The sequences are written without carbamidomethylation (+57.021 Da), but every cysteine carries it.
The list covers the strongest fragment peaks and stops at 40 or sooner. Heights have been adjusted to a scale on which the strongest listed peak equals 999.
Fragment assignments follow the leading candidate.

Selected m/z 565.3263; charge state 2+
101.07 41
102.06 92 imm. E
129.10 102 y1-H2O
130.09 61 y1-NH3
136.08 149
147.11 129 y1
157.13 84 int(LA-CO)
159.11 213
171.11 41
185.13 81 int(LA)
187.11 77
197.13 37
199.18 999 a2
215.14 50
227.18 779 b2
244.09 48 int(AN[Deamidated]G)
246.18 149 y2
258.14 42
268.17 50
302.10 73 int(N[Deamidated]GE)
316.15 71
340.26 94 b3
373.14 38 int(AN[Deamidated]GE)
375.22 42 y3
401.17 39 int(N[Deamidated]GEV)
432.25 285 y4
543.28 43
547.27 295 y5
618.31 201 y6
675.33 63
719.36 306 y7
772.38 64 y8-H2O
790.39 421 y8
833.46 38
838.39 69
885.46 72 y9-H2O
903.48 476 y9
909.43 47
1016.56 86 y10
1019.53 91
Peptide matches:
* ILLATAN[Deamidated]GEVK, probability 99%
Modified residues: deamidation on N7 | Elemental formula: C50H88N12O17 | Calculated mass: 1128.6390 Da | Error: -0.9 ppm | Intensity explained: 82% | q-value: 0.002 | Protein match: Rieske domain-containing protein (D9Q98_004874, A0A9D4TN97) | Location: 55-65 | Species: Chlorella vulgaris | Precursor neutral mass: 1128.638 Da

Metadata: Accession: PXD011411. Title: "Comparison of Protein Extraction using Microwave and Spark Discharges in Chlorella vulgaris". Species sampled: Chlorella vulgaris. Conditions of this sample: material: whole cells; treatment: spark discharge; extract: pellet; time: directly processed. Digestion protease: trypsin. The peptide ions were fragmented by HCD; the mass spectrometer was Q Exactive.